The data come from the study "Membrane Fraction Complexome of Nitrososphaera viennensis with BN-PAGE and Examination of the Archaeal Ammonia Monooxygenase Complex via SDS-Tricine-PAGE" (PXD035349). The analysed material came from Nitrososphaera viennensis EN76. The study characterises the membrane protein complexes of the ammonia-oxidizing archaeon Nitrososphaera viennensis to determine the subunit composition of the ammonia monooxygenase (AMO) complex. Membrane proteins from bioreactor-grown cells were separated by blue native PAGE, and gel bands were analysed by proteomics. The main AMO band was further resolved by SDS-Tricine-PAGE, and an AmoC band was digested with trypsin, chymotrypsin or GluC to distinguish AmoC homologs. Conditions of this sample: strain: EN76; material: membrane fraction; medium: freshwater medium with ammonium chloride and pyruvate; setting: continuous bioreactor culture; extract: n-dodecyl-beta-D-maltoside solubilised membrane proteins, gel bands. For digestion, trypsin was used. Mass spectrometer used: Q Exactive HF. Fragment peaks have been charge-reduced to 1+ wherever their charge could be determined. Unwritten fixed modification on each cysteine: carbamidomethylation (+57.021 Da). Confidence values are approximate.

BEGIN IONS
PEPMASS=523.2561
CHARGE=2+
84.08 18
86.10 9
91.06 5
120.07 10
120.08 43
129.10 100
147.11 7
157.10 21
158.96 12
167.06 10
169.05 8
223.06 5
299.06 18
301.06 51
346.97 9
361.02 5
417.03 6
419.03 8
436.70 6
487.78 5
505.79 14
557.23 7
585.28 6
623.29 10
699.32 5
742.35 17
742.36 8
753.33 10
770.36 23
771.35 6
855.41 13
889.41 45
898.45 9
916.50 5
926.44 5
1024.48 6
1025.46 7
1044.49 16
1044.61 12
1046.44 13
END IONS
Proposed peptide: GVFGKHDNAT (confidence 99%)
PTMs: none; Formula: C45H68N14O15; Intensity explained: 49%; Cleavages seen: 5 of 9; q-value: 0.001; Protein: Uncharacterized protein (NVIE_024930, A0A060HNN1); Organism: Nitrososphaera viennensis; Order not shown by the fragments: G1-V2, G4-K5, H6-N8
Assignments: y1 (120.07), y5 (557.23), y7 (742.35), y8 (889.41), b2 (157.10), b8 (855.41), b9 (926.44), y8-NH3^2 (436.70), a2 (129.10), a9 (898.45), K-NH3 immonium (84.08), F immonium (120.08)